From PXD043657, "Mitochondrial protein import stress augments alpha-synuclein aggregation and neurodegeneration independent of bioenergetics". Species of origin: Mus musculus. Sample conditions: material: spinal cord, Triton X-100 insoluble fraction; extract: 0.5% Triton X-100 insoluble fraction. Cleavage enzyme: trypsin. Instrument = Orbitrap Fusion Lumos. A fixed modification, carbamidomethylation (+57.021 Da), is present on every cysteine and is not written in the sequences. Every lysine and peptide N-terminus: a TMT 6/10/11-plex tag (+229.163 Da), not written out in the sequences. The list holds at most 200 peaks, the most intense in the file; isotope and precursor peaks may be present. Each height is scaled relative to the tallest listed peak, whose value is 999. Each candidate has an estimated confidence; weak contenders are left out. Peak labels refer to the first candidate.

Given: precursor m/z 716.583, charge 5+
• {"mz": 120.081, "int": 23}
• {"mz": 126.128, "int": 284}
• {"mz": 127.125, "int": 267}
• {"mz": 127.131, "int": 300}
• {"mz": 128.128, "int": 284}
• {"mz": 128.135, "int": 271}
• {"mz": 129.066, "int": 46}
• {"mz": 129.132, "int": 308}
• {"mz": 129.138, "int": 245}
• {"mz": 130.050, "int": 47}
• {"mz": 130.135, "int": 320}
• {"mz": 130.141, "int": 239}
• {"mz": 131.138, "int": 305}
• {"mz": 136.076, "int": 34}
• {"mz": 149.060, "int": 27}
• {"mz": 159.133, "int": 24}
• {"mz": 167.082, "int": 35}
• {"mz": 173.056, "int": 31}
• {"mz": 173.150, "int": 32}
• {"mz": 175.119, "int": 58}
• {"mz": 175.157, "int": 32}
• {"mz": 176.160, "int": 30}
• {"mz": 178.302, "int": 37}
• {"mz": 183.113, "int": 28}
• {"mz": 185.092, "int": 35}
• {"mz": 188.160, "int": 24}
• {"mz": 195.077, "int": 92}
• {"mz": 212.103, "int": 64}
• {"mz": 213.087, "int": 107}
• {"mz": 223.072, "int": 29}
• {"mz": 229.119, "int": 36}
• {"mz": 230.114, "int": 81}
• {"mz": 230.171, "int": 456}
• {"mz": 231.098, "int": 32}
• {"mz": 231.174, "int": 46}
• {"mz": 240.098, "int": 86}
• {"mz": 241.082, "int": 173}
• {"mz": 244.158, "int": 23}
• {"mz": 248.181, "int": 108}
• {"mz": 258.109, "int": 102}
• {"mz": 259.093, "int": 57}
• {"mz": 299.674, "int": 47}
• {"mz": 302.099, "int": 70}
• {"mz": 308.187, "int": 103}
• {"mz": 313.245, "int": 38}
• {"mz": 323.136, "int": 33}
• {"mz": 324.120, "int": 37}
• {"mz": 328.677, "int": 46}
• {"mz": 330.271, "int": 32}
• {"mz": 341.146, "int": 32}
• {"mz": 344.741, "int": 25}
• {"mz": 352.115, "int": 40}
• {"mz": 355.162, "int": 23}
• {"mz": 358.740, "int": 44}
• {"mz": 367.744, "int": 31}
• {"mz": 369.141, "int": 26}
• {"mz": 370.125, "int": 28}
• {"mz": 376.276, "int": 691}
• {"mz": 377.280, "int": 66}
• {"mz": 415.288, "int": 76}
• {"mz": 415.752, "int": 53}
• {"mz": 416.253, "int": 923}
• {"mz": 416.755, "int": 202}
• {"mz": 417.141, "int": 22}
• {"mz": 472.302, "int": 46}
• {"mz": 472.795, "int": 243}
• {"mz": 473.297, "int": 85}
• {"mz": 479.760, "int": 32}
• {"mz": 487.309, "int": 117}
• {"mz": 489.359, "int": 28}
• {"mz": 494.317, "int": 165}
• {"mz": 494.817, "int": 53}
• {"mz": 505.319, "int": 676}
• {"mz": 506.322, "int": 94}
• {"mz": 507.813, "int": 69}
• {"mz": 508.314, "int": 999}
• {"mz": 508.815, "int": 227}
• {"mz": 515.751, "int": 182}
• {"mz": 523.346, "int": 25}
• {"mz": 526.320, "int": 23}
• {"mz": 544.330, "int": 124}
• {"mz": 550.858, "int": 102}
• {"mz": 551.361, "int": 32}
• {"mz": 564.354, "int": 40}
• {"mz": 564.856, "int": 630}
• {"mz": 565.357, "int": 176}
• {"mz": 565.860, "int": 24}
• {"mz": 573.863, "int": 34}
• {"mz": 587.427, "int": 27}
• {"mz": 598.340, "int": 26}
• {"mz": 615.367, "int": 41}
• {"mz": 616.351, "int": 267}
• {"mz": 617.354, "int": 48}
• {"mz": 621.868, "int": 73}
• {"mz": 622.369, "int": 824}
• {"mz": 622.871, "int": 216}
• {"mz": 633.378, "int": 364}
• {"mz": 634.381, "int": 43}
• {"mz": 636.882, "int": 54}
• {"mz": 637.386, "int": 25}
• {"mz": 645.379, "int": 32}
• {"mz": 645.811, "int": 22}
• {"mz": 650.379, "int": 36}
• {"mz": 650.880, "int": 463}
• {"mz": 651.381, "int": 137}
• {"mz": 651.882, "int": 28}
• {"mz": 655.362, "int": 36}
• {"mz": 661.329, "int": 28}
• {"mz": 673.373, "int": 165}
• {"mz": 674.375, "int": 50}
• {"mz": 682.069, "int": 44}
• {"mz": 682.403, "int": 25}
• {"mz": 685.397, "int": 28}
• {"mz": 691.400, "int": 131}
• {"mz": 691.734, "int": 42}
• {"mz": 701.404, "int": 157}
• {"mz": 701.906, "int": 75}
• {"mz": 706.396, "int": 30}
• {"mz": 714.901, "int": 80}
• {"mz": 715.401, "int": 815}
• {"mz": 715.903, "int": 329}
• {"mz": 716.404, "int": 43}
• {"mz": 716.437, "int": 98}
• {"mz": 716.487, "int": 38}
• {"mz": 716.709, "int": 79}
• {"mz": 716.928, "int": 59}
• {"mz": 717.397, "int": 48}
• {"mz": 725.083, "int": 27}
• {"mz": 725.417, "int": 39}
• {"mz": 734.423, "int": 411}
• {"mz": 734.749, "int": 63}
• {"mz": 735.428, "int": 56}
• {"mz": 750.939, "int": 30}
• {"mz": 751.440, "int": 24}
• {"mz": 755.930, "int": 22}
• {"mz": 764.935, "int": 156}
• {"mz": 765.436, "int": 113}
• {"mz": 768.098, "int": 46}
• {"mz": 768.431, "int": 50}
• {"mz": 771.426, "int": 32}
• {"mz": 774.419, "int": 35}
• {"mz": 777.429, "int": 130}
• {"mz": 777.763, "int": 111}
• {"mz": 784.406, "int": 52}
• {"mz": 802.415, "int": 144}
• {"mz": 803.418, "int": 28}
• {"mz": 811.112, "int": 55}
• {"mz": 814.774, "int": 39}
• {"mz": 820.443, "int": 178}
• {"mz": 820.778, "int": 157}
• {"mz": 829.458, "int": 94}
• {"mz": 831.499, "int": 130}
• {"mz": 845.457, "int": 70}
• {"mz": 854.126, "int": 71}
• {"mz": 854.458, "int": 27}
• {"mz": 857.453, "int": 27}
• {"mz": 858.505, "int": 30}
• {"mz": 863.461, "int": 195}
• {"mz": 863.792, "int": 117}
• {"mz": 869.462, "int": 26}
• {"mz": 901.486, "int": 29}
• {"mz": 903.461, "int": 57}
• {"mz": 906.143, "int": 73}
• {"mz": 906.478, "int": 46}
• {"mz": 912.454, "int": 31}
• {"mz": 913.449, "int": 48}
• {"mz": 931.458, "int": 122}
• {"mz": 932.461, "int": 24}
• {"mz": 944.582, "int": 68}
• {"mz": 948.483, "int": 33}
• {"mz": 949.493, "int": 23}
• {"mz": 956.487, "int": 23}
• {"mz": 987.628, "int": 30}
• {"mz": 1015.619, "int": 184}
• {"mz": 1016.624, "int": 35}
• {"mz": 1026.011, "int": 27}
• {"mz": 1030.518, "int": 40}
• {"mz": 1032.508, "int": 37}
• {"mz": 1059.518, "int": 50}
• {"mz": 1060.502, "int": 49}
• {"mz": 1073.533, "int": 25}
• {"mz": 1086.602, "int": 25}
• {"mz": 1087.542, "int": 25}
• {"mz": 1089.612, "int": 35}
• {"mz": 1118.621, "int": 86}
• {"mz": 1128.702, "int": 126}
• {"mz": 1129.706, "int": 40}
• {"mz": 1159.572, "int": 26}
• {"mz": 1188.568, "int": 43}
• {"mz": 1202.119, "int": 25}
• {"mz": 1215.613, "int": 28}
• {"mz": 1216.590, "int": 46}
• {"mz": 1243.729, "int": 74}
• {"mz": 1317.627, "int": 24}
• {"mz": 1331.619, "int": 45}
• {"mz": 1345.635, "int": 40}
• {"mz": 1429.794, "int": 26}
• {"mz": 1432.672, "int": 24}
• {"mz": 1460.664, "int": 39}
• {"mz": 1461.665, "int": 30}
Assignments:
376.28  y1 +K
505.32  y2 +E
633.38  y3 +Q
734.42  y4 +T
863.46  y5 +E
1026.01  y13²⁺
587.43  b1 +K
358.74  b2²⁺ +E
831.50  b3 +D
416.25  b3²⁺
944.58  b4 +I
472.80  b4²⁺
1015.62  b5 +A
508.31  b5²⁺
1128.70  b6 +I
564.86  b6²⁺
1243.73  b7 +N[Deamidated]
622.37  b7²⁺
650.88  b8²⁺ +G
1429.79  b9 +E
764.94  b10²⁺ +V
829.46  b11²⁺ +E
691.40  b13³⁺ +GK
777.43  b15³⁺ +EE
820.44  b16³⁺ +E
906.14  b18³⁺ +EQ
487.31  y2-H2O
244.16  y2-H2O²⁺
615.37  y3-H2O
616.35  y3-NH3
308.19  y3-H2O²⁺
845.46  y5-H2O
1159.57  y16-H2O²⁺
706.40  b9-H2O²⁺
755.93  b10-H2O²⁺
987.63  a5
173.06  internal-N[Deamidated]G
212.10  internal-TQ-H2O
213.09  internal-ET-H2O
229.12  internal-DI
230.11  internal-TQ
231.10  internal-ET
240.10  internal-EQ-H2O
241.08  internal-EE-H2O
258.11  internal-EQ
259.09  internal-EE
302.10  internal-N[Deamidated]GE
415.29  internal-GK
526.32  internal-EGK-H2O
544.33  internal-EGK
673.37  internal-EGKE
230.17  tag ion
126.13  reporter ion
127.13  reporter ion
127.13  reporter ion
128.13  reporter ion
128.14  reporter ion
129.13  reporter ion
129.14  reporter ion
130.14  reporter ion
130.14  reporter ion
131.14  reporter ion
231.17  tag ion 13C
377.28  y1 13C
416.76  b3²⁺ 13C
473.30  b4²⁺ 13C
506.32  y2 13C
508.82  b5²⁺ 13C
565.36  b6²⁺ 13C
565.86  b6²⁺ 13C2
617.35  y3-NH3 13C
622.87  b7²⁺ 13C
634.38  y3 13C
651.38  b8²⁺ 13C
651.88  b8²⁺ 13C2
674.38  internal-EGKE 13C
691.73  b13³⁺ 13C
735.43  y4 13C
765.44  b10²⁺ 13C
777.76  b15³⁺ 13C
820.78  b16³⁺ 13C
906.48  b18³⁺ 13C
1016.62  b5 13C
1129.71  b6 13C
Top candidate: KEDIAIN[Deamidated]GEVEGKEEEEQETQEK
Reliability: 0.99
Modifications: deamidation on N7 | Calculated monoisotopic mass: 3577.8658 Da | Intensity explained: 70% | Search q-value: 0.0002 | Organism: Mus musculus | Order not fixed by the main ion series: G12-K13, E17-Q18